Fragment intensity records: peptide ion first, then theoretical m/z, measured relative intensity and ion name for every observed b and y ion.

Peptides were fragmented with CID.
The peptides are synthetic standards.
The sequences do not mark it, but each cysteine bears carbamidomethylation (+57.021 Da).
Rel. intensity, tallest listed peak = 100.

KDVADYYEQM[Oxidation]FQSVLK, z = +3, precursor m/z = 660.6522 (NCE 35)
244.129	3	b2+
260.197	18	y2+
265.134	1	b5++
343.198	4	b3+
359.265	8	y3+
361.216	5	y6++
414.235	10	b4+
428.198	5	b7++
434.733	18	y7++
446.297	57	y4+
492.719	19	b8++
498.763	36	y8++
529.262	25	b5+
556.748	20	b9++
563.284	18	y9++
574.356	37	y5+
630.266	73	b10++
692.325	39	b6+
703.800	29	b11++
721.424	79	y6+
726.347	21	y11++
767.830	33	b12++
783.861	4	y12++
811.346	20	b13++
819.379	8	y13++
855.388	37	b7+
860.880	46	b14++
868.460	52	y7+
868.914	52	y14++
917.422	100	b15++
926.427	53	y15++
984.431	40	b8+
996.518	25	y8+
1112.490	11	b9+
1125.561	7	y9+
1259.525	3	b10+
1288.624	1	y10+
1406.593	3	b11+

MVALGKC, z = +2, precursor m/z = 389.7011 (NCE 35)
179.048	2	y1+
231.116	39	b2+
239.128	1	y4++
274.647	1	y5++
300.681	1	b6++
302.153	15	b3+
307.143	1	y2+
324.181	2	y6++
364.165	20	y3+
415.237	8	b4+
472.259	1	b5+
477.249	13	y4+
548.286	100	y5+
600.354	2	b6+
647.354	8	y6+

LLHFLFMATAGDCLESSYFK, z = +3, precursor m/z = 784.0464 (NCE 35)
227.175	6	b2+
229.126	2	y3++
256.155	3	b4++
294.181	26	y2+
316.158	8	y5++
364.234	11	b3+
380.679	2	y6++
386.231	3	b6++
437.221	6	y7++
457.245	30	y3+
487.270	16	b8++
511.303	7	b4+
517.237	11	y8++
537.794	18	b9++
544.277	64	y4+
573.312	40	b10++
574.750	36	y9++
601.823	15	b11++
603.261	36	y10++
624.387	21	b5+
631.309	99	y5+
659.337	25	b12++
689.303	39	y12++
724.822	18	y13++
739.352	84	b13++
760.351	100	y6+
790.342	5	y14++
795.894	32	b14++
863.876	7	y15++
873.435	62	y7+
902.496	25	b7+
903.931	63	b16++
920.418	27	y16++
947.447	45	b17++
973.533	52	b8+
993.952	9	y17++
1028.979	37	b18++
1033.466	46	y8+
1062.482	47	y18++
1074.580	23	b9+
1102.513	63	b19++
1145.618	8	b10+
1148.493	33	y9+
1202.639	8	b11+
1205.514	92	y10+
1276.551	10	y11+
1377.599	9	y12+

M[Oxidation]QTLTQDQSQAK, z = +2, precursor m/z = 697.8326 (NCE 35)
218.150	4	y2+
276.101	24	b2+
346.208	4	y3+
377.149	16	b3+
402.696	1	y7++
433.241	21	y4+
453.220	1	y8++
490.233	12	b4+
560.286	2	y10++
561.299	22	y5+
591.281	10	b5+
624.315	3	y11++
676.326	39	y6+
719.339	7	b6+
804.385	38	y7+
834.366	12	b7+
905.432	100	y8+
962.425	7	b8+
1018.516	40	y9+
1049.457	3	b9+
1119.564	52	y10+
1177.515	6	b10+
1247.623	1	y11+
1248.552	9	b11+

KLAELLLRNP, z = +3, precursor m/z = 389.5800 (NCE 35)
116.071	1	y1+
157.115	2	b3++
230.114	2	y2+
242.186	2	b2+
250.153	26	y4++
278.179	3	b5++
306.695	24	y5++
313.223	1	b3+
334.721	50	b6++
363.237	3	y6++
386.215	1	y3+
442.266	7	b4+
463.277	1	y8++
469.313	7	b8++
499.299	100	y4+
519.819	2	y9++
526.335	41	b9++
555.350	66	b5+
612.383	6	y5+
668.434	22	b6+
725.467	1	y6+
781.518	1	b7+
925.547	1	y8+

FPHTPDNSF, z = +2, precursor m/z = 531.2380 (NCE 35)
166.086	48	y1+
242.121	2	b4++
245.128	8	b2+
253.118	49	y2+
348.161	3	b6++
367.161	11	y3+
382.187	26	b3+
405.182	4	b7++
409.177	18	y7++
448.698	100	b8++
457.704	31	y8++
482.188	21	y4+
483.235	50	b4+
579.241	60	y5+
580.288	15	b5+
680.289	17	y6+
695.315	26	b6+
809.358	57	b7+
817.348	6	y7+
896.390	97	b8+
914.400	10	y8+

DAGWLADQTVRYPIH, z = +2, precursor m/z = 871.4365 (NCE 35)
244.093	1	b3+
269.161	2	y2+
366.214	30	y3+
430.172	17	b4+
443.251	1	y7++
507.280	2	y8++
529.277	37	y4+
543.256	20	b5+
564.793	3	y9++
600.312	10	y10++
607.302	6	b11++
614.293	12	b6+
656.854	26	y11++
685.378	77	y5+
688.833	3	b12++
729.320	15	b7+
737.360	11	b13++
749.894	15	y12++
778.404	30	y13++
784.446	39	y6+
793.902	5	b14++
813.923	100	y14++
857.379	2	b8+
885.494	33	y7+
958.427	5	b9+
1013.553	89	y8+
1057.495	6	b10+
1128.580	67	y9+
1199.617	80	y10+
1213.596	70	b11+
1312.701	38	y11+
1376.659	74	b12+
1473.712	3	b13+
1498.780	1	y12+
1555.802	1	y13+
1586.796	91	b14+

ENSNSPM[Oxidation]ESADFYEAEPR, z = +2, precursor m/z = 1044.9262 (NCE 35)
401.214	11	y3+
445.168	1	b4+
472.251	17	y4+
532.200	5	b5+
549.249	1	y9++
592.765	1	y10++
601.294	37	y5+
629.253	2	b6+
657.286	2	y11++
764.357	33	y6+
776.288	2	b7+
779.330	34	y13++
822.846	10	y14++
879.867	9	y15++
905.331	7	b8+
911.426	25	y7+
980.405	41	y17++
992.363	16	b9+
1026.453	100	y8+
1063.400	3	b10+
1097.490	26	y9+
1178.427	7	b11+
1184.522	27	y10+
1313.564	7	y11+
1325.495	6	b12+
1460.600	2	y12+
1488.558	4	b13+
1557.653	39	y13+
1617.601	4	b14+
1644.685	14	y14+
1688.638	6	b15+
1817.681	10	b16+

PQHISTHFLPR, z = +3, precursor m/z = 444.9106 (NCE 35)
175.119	7	y1+
182.092	1	b3++
193.132	1	y3++
226.119	24	b2+
238.634	1	b4++
272.172	9	y2+
282.150	2	b5++
332.674	1	b6++
335.195	22	y5++
363.178	8	b3+
385.256	21	y3+
401.204	32	b7++
429.235	18	y7++
474.738	9	b8++
476.262	4	b4+
485.777	25	y8++
531.280	8	b9++
532.324	44	y4+
554.307	100	y9++
563.294	3	b5+
579.806	2	b10++
618.336	11	y10++
664.341	3	b6+
669.383	5	y5+
770.431	1	y6+
801.400	1	b7+
857.463	13	y7+
948.469	1	b8+
970.547	2	y8+

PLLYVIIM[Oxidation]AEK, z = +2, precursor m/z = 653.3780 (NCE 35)
211.144	22	b2+
276.155	2	y2+
324.228	36	b3+
347.193	9	y3+
410.236	1	y7++
487.292	33	b4+
491.768	1	y8++
494.228	22	y4+
548.310	3	y9++
586.360	45	b5+
604.852	2	y10++
607.312	38	y5+
699.444	31	b6+
720.396	74	y6+
812.528	15	b7+
819.464	83	y7+
959.563	13	b8+
982.528	100	y8+
1030.601	7	b9+
1095.612	90	y9+
1159.643	16	b10+
1208.696	6	y10+